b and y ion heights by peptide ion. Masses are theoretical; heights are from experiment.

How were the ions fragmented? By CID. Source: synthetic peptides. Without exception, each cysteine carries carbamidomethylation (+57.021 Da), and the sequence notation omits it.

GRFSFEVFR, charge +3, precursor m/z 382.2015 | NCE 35
161.597 / 0.01 y(2)^2
175.119 / 0.09 y(1)
211.132 / 0.20 y(3)^2
214.130 / 0.01 b(2)
224.619 / 0.01 b(4)^2
275.653 / 0.20 y(4)^2
298.153 / 0.30 b(5)^2
322.187 / 0.45 y(2)
349.187 / 0.13 y(5)^2
361.198 / 0.02 b(3)
362.674 / 1.00 b(6)^2
412.208 / 0.56 b(7)^2
421.256 / 0.83 y(3)
448.230 / 0.06 b(4)
466.237 / 0.01 y(7)^2
485.743 / 0.02 b(8)^2
544.288 / 0.01 y(8)^2
550.298 / 0.32 y(4)
595.299 / 0.18 b(5)
697.367 / 0.01 y(5)
724.341 / 0.13 b(6)
823.410 / 0.01 b(7)

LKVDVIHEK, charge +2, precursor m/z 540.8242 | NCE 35
242.186 / 0.21 b(2)
276.155 / 0.04 y(2)
313.187 / 0.01 y(5)^2
341.255 / 0.09 b(3)
370.701 / 0.01 y(6)^2
403.250 / 0.01 b(7)^2
413.214 / 0.08 y(3)
420.235 / 0.02 y(7)^2
456.282 / 0.08 b(4)
467.771 / 0.02 b(8)^2
484.282 / 0.20 y(8)^2
526.298 / 0.09 y(4)
555.350 / 0.04 b(5)
625.367 / 0.14 y(5)
668.434 / 0.06 b(6)
740.394 / 0.32 y(6)
805.493 / 0.08 b(7)
839.462 / 1.00 y(7)
934.536 / 0.07 b(8)
967.557 / 0.01 y(8)

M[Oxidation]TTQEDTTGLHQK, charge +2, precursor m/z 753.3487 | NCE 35
249.090 / 0.24 b(2)
275.171 / 0.16 y(2)
342.195 / 0.01 y(6)^2
350.138 / 0.08 b(3)
412.230 / 0.55 y(3)
450.233 / 0.01 y(8)^2
478.197 / 0.11 b(4)
514.754 / 0.01 y(9)^2
525.314 / 0.14 y(4)
578.783 / 0.08 y(10)^2
582.336 / 0.64 y(5)
607.239 / 0.29 b(5)
629.307 / 0.83 y(11)^2
679.831 / 0.27 y(12)^2
680.296 / 0.27 b(12)^2
683.383 / 0.42 y(6)
722.266 / 0.69 b(6)
784.431 / 1.00 y(7)
823.314 / 0.10 b(7)
899.458 / 0.99 y(8)
924.362 / 0.09 b(8)
981.383 / 0.05 b(9)
1028.501 / 0.92 y(9)
1094.467 / 0.26 b(10)
1156.559 / 0.51 y(10)
1231.526 / 0.55 b(11)
1257.607 / 0.47 y(11)
1358.655 / 0.05 y(12)
1359.584 / 0.13 b(12)

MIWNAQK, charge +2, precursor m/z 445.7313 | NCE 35
147.113 / 0.02 y(1)
245.132 / 0.22 b(2)
275.171 / 0.01 y(2)
323.669 / 0.01 y(5)^2
346.208 / 0.01 y(3)
380.211 / 0.01 y(6)^2
431.211 / 0.02 b(3)
460.251 / 0.05 y(4)
545.254 / 0.01 b(4)
616.291 / 0.01 b(5)
646.331 / 1.00 y(5)
744.350 / 0.03 b(6)
759.415 / 0.10 y(6)

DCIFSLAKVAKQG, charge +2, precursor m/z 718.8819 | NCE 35
204.098 / 0.02 y(2)
276.065 / 0.22 b(2)
332.193 / 0.13 y(3)
351.219 / 0.01 y(7)^2
389.149 / 0.19 b(3)
403.230 / 0.12 y(4)
407.761 / 0.01 y(8)^2
451.277 / 0.01 y(9)^2
468.236 / 0.01 b(8)^2
502.298 / 0.13 y(5)
524.811 / 0.08 y(10)^2
536.217 / 0.08 b(4)
553.289 / 0.02 b(10)^2
581.353 / 0.17 y(11)^2
617.337 / 0.04 b(11)^2
623.249 / 0.10 b(5)
630.393 / 0.28 y(6)
661.368 / 0.31 y(12)^2
681.366 / 1.00 b(12)^2
701.430 / 0.58 y(7)
736.333 / 0.05 b(6)
807.371 / 0.14 b(7)
814.515 / 0.21 y(8)
901.547 / 0.50 y(9)
935.466 / 0.04 b(8)
1034.534 / 0.33 b(9)
1048.615 / 0.52 y(10)
1105.571 / 0.38 b(10)
1161.699 / 0.08 y(11)
1233.666 / 0.43 b(11)
1321.730 / 0.01 y(12)
1361.725 / 0.01 b(12)

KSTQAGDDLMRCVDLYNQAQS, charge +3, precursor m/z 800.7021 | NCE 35
234.108 / 0.01 y(2)
287.153 / 0.02 b(6)^2
305.146 / 0.02 y(3)
317.182 / 0.01 b(3)
402.180 / 0.01 b(8)^2
433.204 / 0.01 y(4)
445.241 / 0.01 b(4)
516.278 / 0.01 b(5)
524.242 / 0.02 b(10)^2
547.247 / 0.10 y(5)
573.299 / 0.02 b(6)
602.293 / 0.06 b(11)^2
677.314 / 0.09 y(11)^2
682.308 / 0.05 b(12)^2
688.326 / 0.04 b(7)
710.310 / 0.09 y(6)
731.842 / 0.22 b(13)^2
742.835 / 0.03 y(12)^2
789.356 / 0.41 b(14)^2
803.353 / 0.01 b(8)
823.394 / 0.03 y(7)
845.898 / 0.45 b(15)^2
914.404 / 0.09 y(15)^2
916.437 / 0.03 b(9)
927.430 / 0.90 b(16)^2
938.421 / 0.05 y(8)
978.433 / 0.02 y(17)^2
984.451 / 0.24 b(17)^2
1037.490 / 0.01 y(9)
1042.462 / 0.01 y(18)^2
1047.478 / 0.02 b(10)
1048.480 / 0.48 b(18)^2
1083.999 / 1.00 b(19)^2
1092.986 / 0.03 y(19)^2
1136.502 / 0.08 y(20)^2
1148.028 / 0.02 b(20)^2
1197.521 / 0.02 y(10)
1353.622 / 0.01 y(11)
1577.705 / 0.01 b(14)
1853.852 / 0.01 b(16)

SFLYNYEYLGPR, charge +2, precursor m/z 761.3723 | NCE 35
235.108 / 0.19 b(2)
272.172 / 0.12 y(2)
329.193 / 0.58 y(3)
348.192 / 0.34 b(3)
442.277 / 0.33 y(4)
449.227 / 0.01 y(7)^2
506.248 / 0.01 y(8)^2
511.255 / 0.20 b(4)
587.780 / 0.08 y(9)^2
605.341 / 0.60 y(5)
625.298 / 0.24 b(5)
644.322 / 0.74 y(10)^2
717.856 / 0.04 y(11)^2
734.383 / 0.72 y(6)
788.361 / 0.14 b(6)
897.446 / 0.68 y(7)
917.404 / 0.15 b(7)
1011.489 / 1.00 y(8)
1080.467 / 0.11 b(8)
1174.553 / 0.79 y(9)
1193.551 / 0.42 b(9)
1250.573 / 0.10 b(10)
1287.637 / 0.20 y(10)
1347.626 / 0.01 b(11)

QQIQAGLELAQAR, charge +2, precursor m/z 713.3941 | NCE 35
246.156 / 0.08 y(2)
257.124 / 0.05 b(2)
344.193 / 0.01 y(6)^2
370.208 / 0.08 b(3)
374.215 / 0.27 y(3)
429.246 / 0.01 y(8)^2
445.252 / 0.40 y(4)
498.267 / 0.03 b(4)
528.793 / 0.14 y(10)^2
558.336 / 0.39 y(5)
569.304 / 0.07 b(5)
585.336 / 0.10 y(11)^2
626.326 / 0.01 b(6)
649.365 / 0.02 y(12)^2
687.378 / 0.62 y(6)
739.410 / 0.05 b(7)
800.462 / 0.16 y(7)
857.484 / 1.00 y(8)
868.452 / 0.05 b(8)
928.521 / 0.66 y(9)
981.536 / 0.08 b(9)
1052.573 / 0.07 b(10)
1056.580 / 0.34 y(10)
1169.664 / 0.24 y(11)
1180.632 / 0.04 b(11)
1251.669 / 0.03 b(12)
1297.722 / 0.01 y(12)

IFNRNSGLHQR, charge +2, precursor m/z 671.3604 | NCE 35
261.160 / 0.07 b(2)
303.178 / 0.27 y(2)
323.177 / 0.02 b(5)^2
349.191 / 0.01 y(6)^2
375.203 / 0.05 b(3)
395.204 / 0.02 b(7)^2
406.212 / 0.04 y(7)^2
440.236 / 0.46 y(3)
484.263 / 0.14 y(8)^2
520.275 / 0.33 b(9)^2
531.304 / 0.40 b(4)
541.284 / 0.20 y(9)^2
553.320 / 0.12 y(4)
610.342 / 0.50 y(5)
614.818 / 0.13 y(10)^2
645.347 / 0.53 b(5)
697.374 / 0.49 y(6)
732.379 / 0.10 b(6)
789.400 / 0.18 b(7)
811.417 / 1.00 y(7)
902.484 / 0.64 b(8)
967.518 / 0.02 y(8)
1039.543 / 0.65 b(9)
1081.561 / 0.01 y(9)
1167.602 / 0.98 b(10)

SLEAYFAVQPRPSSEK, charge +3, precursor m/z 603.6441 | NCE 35
182.097 / 0.01 y(3)^2
201.123 / 0.08 b(2)
274.140 / 0.01 y(5)^2
276.155 / 0.01 y(2)
330.166 / 0.04 b(3)
363.187 / 0.01 y(3)
401.203 / 0.12 b(4)
464.746 / 0.07 y(8)^2
514.280 / 0.11 y(9)^2
547.272 / 0.02 y(5)
549.799 / 0.16 y(10)^2
564.266 / 0.07 b(5)
623.333 / 0.33 y(11)^2
631.830 / 0.01 b(11)^2
680.356 / 0.01 b(12)^2
703.373 / 0.01 y(6)
704.865 / 0.40 y(12)^2
711.335 / 0.03 b(6)
740.383 / 0.39 y(13)^2
767.388 / 0.01 b(14)^2
782.372 / 0.02 b(7)
800.426 / 0.01 y(7)
804.904 / 1.00 y(14)^2
831.910 / 0.01 b(15)^2
861.446 / 0.01 y(15)^2
881.440 / 0.02 b(8)
928.485 / 0.01 y(8)
1009.499 / 0.01 b(9)
1479.759 / 0.01 y(13)
1533.770 / 0.01 b(14)

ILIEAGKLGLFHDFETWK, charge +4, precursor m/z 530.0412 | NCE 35
167.100 / 0.01 y(2)^2
227.175 / 1.00 b(2)
282.145 / 0.01 y(4)^2
333.192 / 0.01 y(2)
340.259 / 0.07 b(3)
355.679 / 0.01 y(5)^2
363.231 / 0.02 b(7)^2
370.507 / 0.01 y(8)^3
408.201 / 0.01 y(9)^3
413.193 / 0.01 y(6)^2
427.208 / 0.03 y(10)^3
431.596 / 0.08 b(12)^3
434.240 / 0.06 y(3)
448.284 / 0.01 b(9)^2
464.903 / 0.08 y(11)^3
469.302 / 0.07 b(4)
469.938 / 0.06 b(13)^3
481.722 / 0.09 y(7)^2
518.961 / 0.03 b(14)^3
540.339 / 0.02 b(5)
550.288 / 0.77 y(14)^3
555.256 / 0.05 y(8)^2
563.282 / 0.03 y(4)
578.360 / 0.01 b(11)^2
595.658 / 0.02 b(16)^3
597.361 / 0.01 b(6)
611.798 / 0.08 y(9)^2
640.309 / 0.23 y(10)^2
646.890 / 0.02 b(12)^2
657.684 / 0.11 b(17)^3
668.691 / 0.05 y(17)^3
696.851 / 0.19 y(11)^2
704.403 / 0.01 b(13)^2
710.351 / 0.08 y(5)
725.456 / 0.04 b(7)
760.898 / 0.01 y(12)^2
777.938 / 0.01 b(14)^2
789.409 / 0.10 y(13)^2
824.928 / 0.77 y(14)^2
825.378 / 0.77 y(6)
838.540 / 0.01 b(8)
842.459 / 0.01 b(15)^2
889.449 / 0.27 y(15)^2
892.983 / 0.03 b(16)^2
895.561 / 0.01 b(9)
962.437 / 0.02 y(7)
986.022 / 0.01 b(17)^2
1008.645 / 0.01 b(10)
1109.505 / 0.01 y(8)
1155.714 / 0.01 b(11)
1292.772 / 0.01 b(12)

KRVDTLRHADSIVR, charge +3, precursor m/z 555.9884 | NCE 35
175.119 / 0.11 y(1)
194.139 / 0.01 y(3)^2
250.153 / 0.02 b(4)^2
274.187 / 0.01 y(2)
285.203 / 0.05 b(2)
295.169 / 0.01 y(5)^2
300.677 / 0.01 b(5)^2
357.219 / 0.01 b(6)^2
384.272 / 0.02 b(3)
387.271 / 0.02 y(3)
399.217 / 0.11 y(7)^2
435.269 / 0.25 b(7)^2
474.303 / 1.00 y(4)
477.267 / 0.05 y(8)^2
499.299 / 0.57 b(4)
503.799 / 0.05 b(8)^2
533.809 / 0.09 y(9)^2
539.317 / 0.13 b(9)^2
584.333 / 0.86 y(10)^2
589.330 / 0.18 y(5)
596.831 / 0.85 b(10)^2
600.346 / 0.02 b(5)
640.347 / 0.08 b(11)^2
641.847 / 0.06 y(11)^2
660.367 / 0.19 y(6)
691.381 / 0.20 y(12)^2
696.889 / 0.25 b(12)^2
713.430 / 0.06 b(6)
746.423 / 0.59 b(13)^2
769.432 / 0.02 y(13)^2
797.426 / 0.33 y(7)
869.532 / 0.03 b(7)
953.528 / 0.01 y(8)
1066.612 / 0.01 y(9)

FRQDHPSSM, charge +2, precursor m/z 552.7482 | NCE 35
237.090 / 0.05 y(2)
274.135 / 0.01 b(4)^2
304.177 / 0.03 b(2)
324.122 / 0.02 y(3)
337.134 / 0.01 y(6)^2
342.664 / 0.05 b(5)^2
391.191 / 0.07 b(6)^2
401.163 / 0.01 y(7)^2
421.175 / 0.52 y(4)
432.235 / 0.01 b(3)
434.707 / 0.25 b(7)^2
478.223 / 0.10 b(8)^2
479.214 / 0.03 y(8)^2
547.262 / 0.09 b(4)
558.234 / 0.01 y(5)
673.261 / 0.01 y(6)
684.321 / 1.00 b(5)
781.374 / 0.01 b(6)
801.320 / 0.01 y(7)
868.406 / 0.01 b(7)
955.438 / 0.01 b(8)
957.421 / 0.01 y(8)